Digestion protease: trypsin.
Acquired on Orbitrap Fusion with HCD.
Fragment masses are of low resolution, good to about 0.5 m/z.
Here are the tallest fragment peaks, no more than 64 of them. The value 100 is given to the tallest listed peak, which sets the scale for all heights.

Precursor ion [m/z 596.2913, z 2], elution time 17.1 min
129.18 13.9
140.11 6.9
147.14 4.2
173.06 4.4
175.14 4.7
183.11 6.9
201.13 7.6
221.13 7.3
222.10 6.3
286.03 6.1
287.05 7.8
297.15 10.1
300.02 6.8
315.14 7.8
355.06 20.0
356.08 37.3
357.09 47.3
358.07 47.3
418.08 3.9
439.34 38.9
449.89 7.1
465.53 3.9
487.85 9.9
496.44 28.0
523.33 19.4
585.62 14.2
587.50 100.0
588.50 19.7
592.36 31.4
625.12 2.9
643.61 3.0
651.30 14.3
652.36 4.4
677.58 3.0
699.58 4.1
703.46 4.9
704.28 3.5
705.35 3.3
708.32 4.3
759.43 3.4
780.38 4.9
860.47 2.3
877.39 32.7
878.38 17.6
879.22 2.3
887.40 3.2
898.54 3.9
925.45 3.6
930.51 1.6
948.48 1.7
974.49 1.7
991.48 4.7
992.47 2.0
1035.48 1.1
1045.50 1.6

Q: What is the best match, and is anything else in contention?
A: EANPEKFNSR [0.99]

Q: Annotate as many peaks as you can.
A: 173.06 (a2); 175.14 (y1); 183.11 (b2-18); 201.13 (b2); 287.05 (a3); 297.15 (b3-18); 315.14 (b3); 439.34 (y7^2+); 496.44 (y8^2+); 523.33 (y4); 587.50 (prec-18^2+); 651.30 (y5 or b6-18); 780.38 (y6); 860.47 (y7-17); 877.39 (y7); 878.38 (y7 isotope); 930.51 (b8); 974.49 (y8-17); 991.48 (y8); 992.47 (y8 isotope); 1045.50 (y9-17)

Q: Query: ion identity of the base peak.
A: Peak m/z 587.50 -> prec-18^2+: the whole peptide after loss of water.

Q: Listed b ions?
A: b2, b3 and b8.

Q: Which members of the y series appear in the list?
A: y1, y4, y6, y7 and y8.